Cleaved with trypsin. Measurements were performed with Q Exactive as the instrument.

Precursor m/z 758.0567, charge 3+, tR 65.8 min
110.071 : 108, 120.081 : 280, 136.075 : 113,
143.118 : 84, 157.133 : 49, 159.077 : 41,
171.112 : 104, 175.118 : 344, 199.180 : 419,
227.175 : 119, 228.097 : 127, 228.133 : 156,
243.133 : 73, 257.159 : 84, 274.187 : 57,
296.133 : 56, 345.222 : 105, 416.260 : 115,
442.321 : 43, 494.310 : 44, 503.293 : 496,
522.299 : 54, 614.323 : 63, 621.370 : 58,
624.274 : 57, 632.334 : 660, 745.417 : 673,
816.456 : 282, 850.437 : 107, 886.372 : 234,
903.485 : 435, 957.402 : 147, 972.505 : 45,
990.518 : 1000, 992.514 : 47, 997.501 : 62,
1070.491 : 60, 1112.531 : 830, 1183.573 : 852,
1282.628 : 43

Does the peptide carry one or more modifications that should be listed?
Nope.

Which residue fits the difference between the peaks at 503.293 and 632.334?
The spacing of 129.041 matches glutamate (E), whose residue mass is 129.043.

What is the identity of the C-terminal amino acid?
R, that is, arginine.

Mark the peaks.
immonium H = 110.071; immonium F = 120.081; internal-IG-CO = 143.118; internal-GT = 159.077; internal-IG = 171.112; y1 = 175.118; a2 = 199.180; b2 = 227.175; internal-LE = 243.133; y2-NH3 = 257.159; y2 = 274.187; internal-GTH = 296.133; y3 = 345.222; y4 = 416.260; a5 = 494.310; y5 = 503.293; b5 = 522.299; y6-H2O = 614.323; b6 = 621.370; y6 = 632.334; y7 = 745.417; y8 = 816.456; b8 = 850.437; y9 = 903.485; y10-H2O = 972.505; y10 = 990.518; b9 = 997.501; b10 = 1112.531; b11 = 1183.573; b12 = 1282.628

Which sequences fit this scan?
LIGTHVNDFDAVSSALESAAVR (confidence 0.99)

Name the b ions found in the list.
b2, b5, b6, b8, b9, b10, b11 and b12.

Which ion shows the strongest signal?
m/z 990.518 corresponds to y10, i.e. the last 10 residues (SSALESAAVR), charge 1+.